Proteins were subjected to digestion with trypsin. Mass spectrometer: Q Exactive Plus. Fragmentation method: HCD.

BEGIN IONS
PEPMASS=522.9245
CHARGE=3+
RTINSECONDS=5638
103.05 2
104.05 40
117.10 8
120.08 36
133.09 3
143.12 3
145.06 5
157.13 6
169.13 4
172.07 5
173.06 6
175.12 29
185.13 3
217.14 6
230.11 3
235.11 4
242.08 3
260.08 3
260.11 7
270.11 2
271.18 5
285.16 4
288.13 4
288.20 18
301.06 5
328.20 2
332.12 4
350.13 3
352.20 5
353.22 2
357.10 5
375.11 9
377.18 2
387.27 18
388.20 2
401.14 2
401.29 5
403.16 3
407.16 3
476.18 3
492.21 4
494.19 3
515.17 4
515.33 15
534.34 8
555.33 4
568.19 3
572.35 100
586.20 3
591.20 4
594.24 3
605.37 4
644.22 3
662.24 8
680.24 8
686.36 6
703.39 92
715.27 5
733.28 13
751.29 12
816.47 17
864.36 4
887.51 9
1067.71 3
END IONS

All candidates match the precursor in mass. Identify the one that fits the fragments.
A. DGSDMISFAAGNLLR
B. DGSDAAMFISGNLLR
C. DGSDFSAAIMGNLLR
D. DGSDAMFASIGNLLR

Best fit: C

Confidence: near certain, 99%
Identified fragments: 175.12 [y1], 288.20 [y2], 401.29 [y3], 515.33 [y4], 572.35 [y5], 703.39 [y6], 352.20 [y6 2+], 816.47 [y7], 887.51 [y8], 173.06 [b2], 375.11 [b4], 680.24 [b7], 751.29 [b8], 864.36 [b9], 271.18 [y2-NH3], 555.33 [y5-NH3], 686.36 [y6-NH3], 242.08 [b3-H2O], 357.10 [b4-H2O], 591.20 [b6-H2O], 662.24 [b7-H2O], 733.28 [b8-H2O], 145.06 [a2], 157.13 [int. AI-CO], 172.07 [int. GN], 185.13 [int. AI], 230.11 [int. SAA], 235.11 [int. FS], 285.16 [int. GNL], 332.12 [int. SDF-H2O], 350.13 [int. SDF], 377.18 [int. FSAA], 407.16 [int. GSDF], 104.05 [Imm-M], 120.08 [Imm-F]